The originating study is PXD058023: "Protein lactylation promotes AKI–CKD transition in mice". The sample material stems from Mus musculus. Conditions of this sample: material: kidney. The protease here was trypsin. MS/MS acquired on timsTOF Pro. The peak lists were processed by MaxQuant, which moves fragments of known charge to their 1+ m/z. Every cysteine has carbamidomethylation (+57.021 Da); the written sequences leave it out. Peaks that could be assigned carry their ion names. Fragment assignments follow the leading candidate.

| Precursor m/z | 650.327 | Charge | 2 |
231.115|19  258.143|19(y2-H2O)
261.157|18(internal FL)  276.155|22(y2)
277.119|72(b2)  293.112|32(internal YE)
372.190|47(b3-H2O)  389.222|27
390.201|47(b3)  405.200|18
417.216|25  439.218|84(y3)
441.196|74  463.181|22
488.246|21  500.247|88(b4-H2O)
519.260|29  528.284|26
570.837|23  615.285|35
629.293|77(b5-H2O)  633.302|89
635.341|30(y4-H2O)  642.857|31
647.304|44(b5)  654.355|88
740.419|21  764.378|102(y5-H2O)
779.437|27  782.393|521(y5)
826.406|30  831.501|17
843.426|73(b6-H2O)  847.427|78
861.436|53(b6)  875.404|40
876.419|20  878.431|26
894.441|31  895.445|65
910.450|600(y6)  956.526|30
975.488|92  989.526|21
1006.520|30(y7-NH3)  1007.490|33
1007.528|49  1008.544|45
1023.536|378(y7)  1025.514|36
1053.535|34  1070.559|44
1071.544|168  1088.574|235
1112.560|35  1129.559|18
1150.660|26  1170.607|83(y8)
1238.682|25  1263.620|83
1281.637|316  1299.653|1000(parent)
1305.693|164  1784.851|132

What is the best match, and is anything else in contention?
EFLQEK(hib)YEK
Match confidence: 90%

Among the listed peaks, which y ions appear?
y2, y3, y5, y6, y7 and y8.

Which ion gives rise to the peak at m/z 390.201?
The signal at m/z 390.201 corresponds to b3, namely the first 3 residues (EFL), charge 1+.